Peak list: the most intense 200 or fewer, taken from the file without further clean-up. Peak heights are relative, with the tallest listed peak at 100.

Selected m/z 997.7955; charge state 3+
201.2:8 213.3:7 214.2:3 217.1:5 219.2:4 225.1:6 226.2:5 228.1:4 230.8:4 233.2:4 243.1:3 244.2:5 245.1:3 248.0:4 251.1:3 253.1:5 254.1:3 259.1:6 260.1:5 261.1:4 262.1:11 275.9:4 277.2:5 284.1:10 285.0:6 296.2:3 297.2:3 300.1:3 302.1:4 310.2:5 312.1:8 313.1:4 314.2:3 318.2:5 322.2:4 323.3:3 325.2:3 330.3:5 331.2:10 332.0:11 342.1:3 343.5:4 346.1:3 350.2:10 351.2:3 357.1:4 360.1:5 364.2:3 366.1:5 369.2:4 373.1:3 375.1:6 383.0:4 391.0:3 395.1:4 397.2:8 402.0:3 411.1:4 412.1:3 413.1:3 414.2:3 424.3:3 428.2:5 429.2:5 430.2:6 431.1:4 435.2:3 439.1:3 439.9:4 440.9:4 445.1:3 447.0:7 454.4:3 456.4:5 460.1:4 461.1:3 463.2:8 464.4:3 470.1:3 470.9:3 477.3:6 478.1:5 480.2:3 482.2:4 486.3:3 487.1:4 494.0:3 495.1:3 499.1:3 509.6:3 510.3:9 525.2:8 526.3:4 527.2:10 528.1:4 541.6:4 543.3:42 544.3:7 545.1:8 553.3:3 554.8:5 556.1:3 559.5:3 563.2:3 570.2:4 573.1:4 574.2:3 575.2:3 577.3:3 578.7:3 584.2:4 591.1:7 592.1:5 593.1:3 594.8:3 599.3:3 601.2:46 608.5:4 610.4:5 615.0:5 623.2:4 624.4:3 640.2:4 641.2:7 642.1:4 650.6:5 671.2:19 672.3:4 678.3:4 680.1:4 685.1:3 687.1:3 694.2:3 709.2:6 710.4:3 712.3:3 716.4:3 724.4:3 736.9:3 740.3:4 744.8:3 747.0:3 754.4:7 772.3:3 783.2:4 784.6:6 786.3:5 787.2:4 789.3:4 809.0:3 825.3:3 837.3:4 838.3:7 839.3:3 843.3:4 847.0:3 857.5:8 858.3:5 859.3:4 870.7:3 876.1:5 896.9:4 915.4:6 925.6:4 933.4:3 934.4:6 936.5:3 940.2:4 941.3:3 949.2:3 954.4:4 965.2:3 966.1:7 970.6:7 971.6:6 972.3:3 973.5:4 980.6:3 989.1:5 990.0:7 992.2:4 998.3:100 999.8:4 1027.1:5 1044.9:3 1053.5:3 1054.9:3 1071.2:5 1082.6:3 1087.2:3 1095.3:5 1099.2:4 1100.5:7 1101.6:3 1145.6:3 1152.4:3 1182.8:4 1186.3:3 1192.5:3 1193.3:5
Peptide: LSEM(+15.99)NPDHIFVQFSDDENADKPDALK
ID confidence: 99%
Precursor mass error: +1.4 ppm
Explained intensity: 19%
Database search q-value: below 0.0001
Protein match: Iron-uptake system-binding protein (feuA, P40409)
Location: 242-267
Precursor neutral mass: 2990.365 Da
Stretches of unproven order: L1-S2, E3-M4, P6-D7, V11-D16, E17-N18, P22-D23, A24-K26
Matched peaks: 331.2: y3+, 543.3: y5+, 671.2: y6+, 786.3: y7+, 857.5: y8+, 1100.5: y10+, 1095.3: y19++, 201.2: b2+, 477.3: b4+, 591.1: b5+, 940.2: b8+, 1053.5: b9+, 601.2: b10++, 312.1: b3-H2O+, 544.3: y5+ 13C, 672.3: y6+ 13C, 858.3: y8+ 13C, 941.3: b8+ 13C, 1101.6: y10+ 13C

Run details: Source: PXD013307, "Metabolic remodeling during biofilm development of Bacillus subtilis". The sample material stems from Bacillus subtilis subsp. subtilis NCIB 3610 = ATCC 6051 = DSM 10. Sample conditions: strain: NCIB 3610; material: pellicle biofilm cells; time: 28 h. Digested with trypsin. For these spectra the fragmentation method was HCD. Expect fragment mass errors of up to 0.5 m/z.